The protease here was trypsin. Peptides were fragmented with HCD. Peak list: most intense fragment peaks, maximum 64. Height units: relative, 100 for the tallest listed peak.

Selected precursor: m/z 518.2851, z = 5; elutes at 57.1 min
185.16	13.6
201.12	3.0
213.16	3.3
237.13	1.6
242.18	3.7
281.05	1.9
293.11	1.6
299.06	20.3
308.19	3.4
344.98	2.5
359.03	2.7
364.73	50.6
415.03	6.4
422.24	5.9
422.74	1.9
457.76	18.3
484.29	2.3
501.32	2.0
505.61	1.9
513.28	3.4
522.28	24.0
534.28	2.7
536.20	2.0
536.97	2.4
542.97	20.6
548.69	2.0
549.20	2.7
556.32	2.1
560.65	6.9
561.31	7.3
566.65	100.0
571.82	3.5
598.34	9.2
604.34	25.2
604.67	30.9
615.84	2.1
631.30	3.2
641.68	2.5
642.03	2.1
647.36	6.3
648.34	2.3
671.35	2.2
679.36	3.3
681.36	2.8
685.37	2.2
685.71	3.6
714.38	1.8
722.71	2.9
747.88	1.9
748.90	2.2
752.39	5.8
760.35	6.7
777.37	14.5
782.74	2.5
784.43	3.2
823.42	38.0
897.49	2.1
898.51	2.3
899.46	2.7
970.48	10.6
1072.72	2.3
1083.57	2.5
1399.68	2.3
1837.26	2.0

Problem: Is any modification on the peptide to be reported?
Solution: No, none.

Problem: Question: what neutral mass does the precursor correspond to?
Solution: Take the m/z, subtract 1.00728, multiply what remains by 5, and you get 2586.389 Da.

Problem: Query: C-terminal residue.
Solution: Arginine (R).

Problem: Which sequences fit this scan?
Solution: LKYENELALRQSVEADINGLRR 0.99

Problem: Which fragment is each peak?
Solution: {"566.65": "y(15)^3", "364.73": "y(6)^2", "604.67": "y(16)^3 M+1", "604.34": "y(16)^3", "522.28": "y(9)^2", "542.97": "y(14)^3", "457.76": "y(8)^2", "777.37": "b(6)", "598.34": "y(5)-NH3", "760.35": "b(6)-NH3", "647.36": "y(17)^3", "422.24": "y(7)^2", "242.18": "b(2)", "685.71": "y(18)^3 M+1", "571.82": "y(10)^2", "308.19": "y(5)^2", "513.28": "y(9)-H2O^2", "679.36": "y(12)^2", "631.30": "b(5)-NH3", "534.28": "b(4)", "782.74": "y(20)^3", "1083.57": "y(19)-NH3^2", "484.29": "y(4)-NH3", "648.34": "b(5)", "685.37": "y(18)^3", "748.90": "y(13)-NH3^2", "671.35": "b(11)-NH3^2", "615.84": "b(10)^2", "897.49": "y(8)-NH3", "501.32": "y(4)", "536.20": "internal YENE", "714.38": "b(12)-H2O^2", "293.11": "internal YE"}

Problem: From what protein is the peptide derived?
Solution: Keratin, type I cytoskeletal 13 (KRT13, P13646), residues 192 to 213.